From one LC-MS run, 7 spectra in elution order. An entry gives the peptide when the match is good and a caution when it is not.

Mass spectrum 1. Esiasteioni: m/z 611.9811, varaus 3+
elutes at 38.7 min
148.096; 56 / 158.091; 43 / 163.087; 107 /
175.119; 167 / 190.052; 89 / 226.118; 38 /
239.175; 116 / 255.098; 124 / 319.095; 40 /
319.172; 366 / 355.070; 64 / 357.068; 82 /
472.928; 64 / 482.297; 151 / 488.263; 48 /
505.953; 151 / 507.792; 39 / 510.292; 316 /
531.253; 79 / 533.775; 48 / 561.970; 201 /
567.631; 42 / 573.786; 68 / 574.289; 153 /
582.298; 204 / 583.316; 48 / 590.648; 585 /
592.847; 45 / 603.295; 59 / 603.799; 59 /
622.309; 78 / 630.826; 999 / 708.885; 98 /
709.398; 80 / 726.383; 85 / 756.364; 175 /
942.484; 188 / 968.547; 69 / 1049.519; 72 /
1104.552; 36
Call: no reliable match
Measured neutral mass: 1832.921 Da

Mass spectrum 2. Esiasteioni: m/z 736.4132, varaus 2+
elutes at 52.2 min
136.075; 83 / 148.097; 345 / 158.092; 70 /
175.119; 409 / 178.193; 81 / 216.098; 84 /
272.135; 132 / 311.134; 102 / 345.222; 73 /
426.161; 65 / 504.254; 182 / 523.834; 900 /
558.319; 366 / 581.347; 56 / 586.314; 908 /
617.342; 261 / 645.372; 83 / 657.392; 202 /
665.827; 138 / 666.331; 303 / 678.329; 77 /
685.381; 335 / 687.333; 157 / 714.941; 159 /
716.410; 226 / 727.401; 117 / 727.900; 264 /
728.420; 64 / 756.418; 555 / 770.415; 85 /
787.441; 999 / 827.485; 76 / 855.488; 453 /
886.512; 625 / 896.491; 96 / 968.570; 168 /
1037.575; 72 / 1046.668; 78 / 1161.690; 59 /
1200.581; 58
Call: no peptide assigned
Measured neutral mass: 1470.812 Da

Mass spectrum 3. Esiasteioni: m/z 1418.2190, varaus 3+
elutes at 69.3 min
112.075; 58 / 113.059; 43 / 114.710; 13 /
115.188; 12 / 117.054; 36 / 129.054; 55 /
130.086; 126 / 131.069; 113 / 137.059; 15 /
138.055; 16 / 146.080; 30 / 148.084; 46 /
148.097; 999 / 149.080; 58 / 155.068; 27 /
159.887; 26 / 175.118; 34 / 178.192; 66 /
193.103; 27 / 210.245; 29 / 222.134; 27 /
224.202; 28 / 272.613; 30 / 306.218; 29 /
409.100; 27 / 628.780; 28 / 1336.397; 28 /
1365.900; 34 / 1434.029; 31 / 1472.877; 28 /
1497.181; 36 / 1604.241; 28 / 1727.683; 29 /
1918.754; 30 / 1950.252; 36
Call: no confident match
Measured neutral mass: 4251.635 Da

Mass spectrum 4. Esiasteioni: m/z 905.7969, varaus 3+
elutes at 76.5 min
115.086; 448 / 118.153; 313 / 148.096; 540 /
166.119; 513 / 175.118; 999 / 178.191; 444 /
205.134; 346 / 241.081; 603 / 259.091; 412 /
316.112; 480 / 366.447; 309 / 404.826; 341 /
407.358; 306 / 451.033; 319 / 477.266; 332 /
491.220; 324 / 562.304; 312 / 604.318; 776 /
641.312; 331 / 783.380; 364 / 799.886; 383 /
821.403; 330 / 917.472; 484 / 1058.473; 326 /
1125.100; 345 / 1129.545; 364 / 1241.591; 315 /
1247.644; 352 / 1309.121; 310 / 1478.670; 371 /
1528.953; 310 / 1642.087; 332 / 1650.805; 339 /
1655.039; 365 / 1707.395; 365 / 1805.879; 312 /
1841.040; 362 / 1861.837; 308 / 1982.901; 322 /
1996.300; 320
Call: unknown
Measured neutral mass: 2714.369 Da

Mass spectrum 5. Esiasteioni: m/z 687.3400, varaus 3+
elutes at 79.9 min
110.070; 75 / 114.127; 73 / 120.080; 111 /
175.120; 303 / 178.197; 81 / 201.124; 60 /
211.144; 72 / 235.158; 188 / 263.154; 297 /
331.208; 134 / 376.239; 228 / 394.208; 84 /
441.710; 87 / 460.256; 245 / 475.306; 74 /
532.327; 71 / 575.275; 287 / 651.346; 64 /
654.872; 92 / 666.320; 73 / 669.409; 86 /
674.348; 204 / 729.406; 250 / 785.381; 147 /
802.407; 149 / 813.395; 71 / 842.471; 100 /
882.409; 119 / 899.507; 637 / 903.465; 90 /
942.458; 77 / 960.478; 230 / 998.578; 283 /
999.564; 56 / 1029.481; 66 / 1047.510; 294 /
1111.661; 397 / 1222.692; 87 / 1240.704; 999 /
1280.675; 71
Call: no peptide assigned
Measured neutral mass: 2058.998 Da

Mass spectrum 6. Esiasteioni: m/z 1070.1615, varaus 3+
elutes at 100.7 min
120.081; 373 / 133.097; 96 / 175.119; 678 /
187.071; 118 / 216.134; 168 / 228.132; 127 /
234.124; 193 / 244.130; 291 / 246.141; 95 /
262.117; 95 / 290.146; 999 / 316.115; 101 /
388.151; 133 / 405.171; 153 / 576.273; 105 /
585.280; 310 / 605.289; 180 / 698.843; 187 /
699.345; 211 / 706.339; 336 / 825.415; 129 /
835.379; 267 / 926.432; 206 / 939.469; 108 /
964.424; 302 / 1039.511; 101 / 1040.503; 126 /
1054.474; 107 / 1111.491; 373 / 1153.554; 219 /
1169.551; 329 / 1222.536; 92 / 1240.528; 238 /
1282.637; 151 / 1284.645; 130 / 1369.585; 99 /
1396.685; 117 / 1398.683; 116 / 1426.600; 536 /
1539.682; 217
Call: not identified
Measured neutral mass: 3207.463 Da

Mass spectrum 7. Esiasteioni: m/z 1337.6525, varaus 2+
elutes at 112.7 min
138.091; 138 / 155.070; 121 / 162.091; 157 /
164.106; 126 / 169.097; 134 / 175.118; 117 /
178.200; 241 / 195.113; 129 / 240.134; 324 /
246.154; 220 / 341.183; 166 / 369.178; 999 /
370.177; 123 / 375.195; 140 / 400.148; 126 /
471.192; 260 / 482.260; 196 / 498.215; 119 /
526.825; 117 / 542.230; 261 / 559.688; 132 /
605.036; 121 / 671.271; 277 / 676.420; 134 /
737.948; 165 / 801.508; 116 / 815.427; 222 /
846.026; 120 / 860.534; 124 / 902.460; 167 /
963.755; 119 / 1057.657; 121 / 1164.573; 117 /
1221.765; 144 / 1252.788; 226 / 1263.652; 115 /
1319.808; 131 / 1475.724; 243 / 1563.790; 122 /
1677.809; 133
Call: no reliable match
Measured neutral mass: 2673.290 Da

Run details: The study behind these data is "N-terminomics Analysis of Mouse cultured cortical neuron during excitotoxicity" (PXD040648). The sample was sourced from Mus musculus. The sample was digested using trypsin. Fragmentation was carried out by HCD, with LTQ Orbitrap as the instrument.